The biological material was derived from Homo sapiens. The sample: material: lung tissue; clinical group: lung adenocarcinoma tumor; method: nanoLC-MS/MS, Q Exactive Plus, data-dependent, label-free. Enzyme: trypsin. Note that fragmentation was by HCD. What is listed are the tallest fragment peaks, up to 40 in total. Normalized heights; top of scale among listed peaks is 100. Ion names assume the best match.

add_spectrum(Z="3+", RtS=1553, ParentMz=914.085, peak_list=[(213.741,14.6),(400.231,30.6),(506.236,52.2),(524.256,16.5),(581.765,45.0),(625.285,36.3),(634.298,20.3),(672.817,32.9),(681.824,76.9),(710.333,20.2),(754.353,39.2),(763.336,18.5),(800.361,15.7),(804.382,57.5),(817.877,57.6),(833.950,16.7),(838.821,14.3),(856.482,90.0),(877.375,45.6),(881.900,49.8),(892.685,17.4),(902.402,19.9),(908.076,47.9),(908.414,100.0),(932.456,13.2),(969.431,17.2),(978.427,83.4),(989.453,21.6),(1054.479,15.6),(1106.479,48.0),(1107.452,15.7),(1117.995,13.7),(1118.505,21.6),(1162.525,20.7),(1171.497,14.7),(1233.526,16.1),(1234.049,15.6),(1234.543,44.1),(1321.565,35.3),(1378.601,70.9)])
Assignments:
400.231  b3
506.236  y4
524.256  b9^2+
581.765  b10^2+
625.285  b11^2+
634.298  y5
672.817  b12-18^2+
681.824  b12^2+
710.333  b13^2+
763.336  y6
804.382  b7
817.877  b15^2+
877.375  y7
881.900  b16^2+
908.076  parent-18^3+
908.414  parent-17^3+
932.456  b8
978.427  y8
989.453  b18^2+
1106.479  y9
1117.995  b20^2+
1118.505  b20^2+ isotope
1162.525  b10
1233.526  b22^2+
1234.543  y10
1321.565  y11
1378.601  y12
Top candidate: RKDTTSDKDDSLGSQQTNEQC(+57.02)AQK
P(correct): 0.99
Theoretical neutral mass: 2739.2366 Da | Bond coverage: 16 of 23 | Source protein: Nuclear autoantigen Sp-100 (SP100, P23497) | Neutral mass: 2739.233 Da